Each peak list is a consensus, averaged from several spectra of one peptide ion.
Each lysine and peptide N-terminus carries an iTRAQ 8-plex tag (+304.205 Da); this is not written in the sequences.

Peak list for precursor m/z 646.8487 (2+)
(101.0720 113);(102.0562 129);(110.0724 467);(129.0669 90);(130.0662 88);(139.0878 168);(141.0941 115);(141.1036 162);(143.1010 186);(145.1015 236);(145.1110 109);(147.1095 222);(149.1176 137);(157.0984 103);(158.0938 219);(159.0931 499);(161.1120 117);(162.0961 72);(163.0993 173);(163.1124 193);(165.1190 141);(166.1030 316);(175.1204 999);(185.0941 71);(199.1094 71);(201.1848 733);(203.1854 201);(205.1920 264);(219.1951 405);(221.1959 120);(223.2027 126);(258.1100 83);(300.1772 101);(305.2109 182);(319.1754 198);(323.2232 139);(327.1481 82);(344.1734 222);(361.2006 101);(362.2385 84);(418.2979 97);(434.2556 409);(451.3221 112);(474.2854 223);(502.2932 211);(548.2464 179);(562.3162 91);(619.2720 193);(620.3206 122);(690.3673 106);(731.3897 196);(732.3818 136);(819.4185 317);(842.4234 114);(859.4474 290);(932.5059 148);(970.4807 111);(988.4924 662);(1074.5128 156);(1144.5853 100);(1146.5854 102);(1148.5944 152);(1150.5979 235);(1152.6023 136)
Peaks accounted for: imm(Q) at 101.0720 | imm(E) at 102.0562 | y1-NH3 at 158.0938 | imm(W) at 159.0931 | y1 at 175.1204 | internal-GAE at 258.1100 | tag ion at 305.2109 | y2-NH3 at 344.1734 | y2 at 361.2006 | b1 at 434.2556 | y3 at 474.2854 | b2 at 562.3162 | b4 at 690.3673 | y6 at 731.3897 | y6 iso1 at 732.3818 | b5 at 819.4185 | y7-NH3 at 842.4234 | y7 at 859.4474 | b6 at 932.5059
Top candidate: EQGAELWR, probability 99%
Monoisotopic mass: 1291.6828 Da; Explained intensity: 36%; From protein: Sulfite reductase [NADPH] flavoprotein alpha-component (cysJ, P38038); Protein's organism: Escherichia coli; Residues the ladder does not order: G3-A4

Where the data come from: Sample from Escherichia coli. Fragmentation technique: HCD.